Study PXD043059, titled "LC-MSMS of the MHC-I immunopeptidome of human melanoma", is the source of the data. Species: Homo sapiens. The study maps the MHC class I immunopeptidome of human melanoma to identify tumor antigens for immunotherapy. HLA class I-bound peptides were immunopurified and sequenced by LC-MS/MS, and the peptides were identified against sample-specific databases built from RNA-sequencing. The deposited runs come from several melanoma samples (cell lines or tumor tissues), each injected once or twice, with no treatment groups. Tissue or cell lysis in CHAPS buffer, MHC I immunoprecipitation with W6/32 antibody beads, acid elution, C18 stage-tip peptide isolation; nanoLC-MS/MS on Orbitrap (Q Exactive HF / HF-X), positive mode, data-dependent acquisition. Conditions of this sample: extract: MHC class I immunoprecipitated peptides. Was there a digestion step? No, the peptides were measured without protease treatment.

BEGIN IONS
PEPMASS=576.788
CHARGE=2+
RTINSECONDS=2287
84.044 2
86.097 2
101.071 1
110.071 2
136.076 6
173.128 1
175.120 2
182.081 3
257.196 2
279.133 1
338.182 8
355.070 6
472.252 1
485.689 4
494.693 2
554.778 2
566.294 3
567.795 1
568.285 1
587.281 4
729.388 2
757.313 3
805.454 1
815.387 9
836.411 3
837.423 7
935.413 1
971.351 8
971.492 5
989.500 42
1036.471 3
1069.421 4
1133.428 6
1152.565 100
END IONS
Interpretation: VTDRDIDRY, 0.99
Elemental formula: C48H77N15O18; Backbone bonds with an ion: 5 of 8; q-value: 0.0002; Residues the ladder does not order: V1-D3, I6-D7
Assigned peaks: 86.097 (L/I immonium), 136.076 (Y immonium), 173.128 (a2), 182.081 (y1), 338.182 (y2), 472.252 (b4), 566.294 (y4), 587.281 (b5), 815.387 (b7), 837.423 (y6), 971.492 (b8), 1036.471 (y8-NH3), 1152.565 (precursor)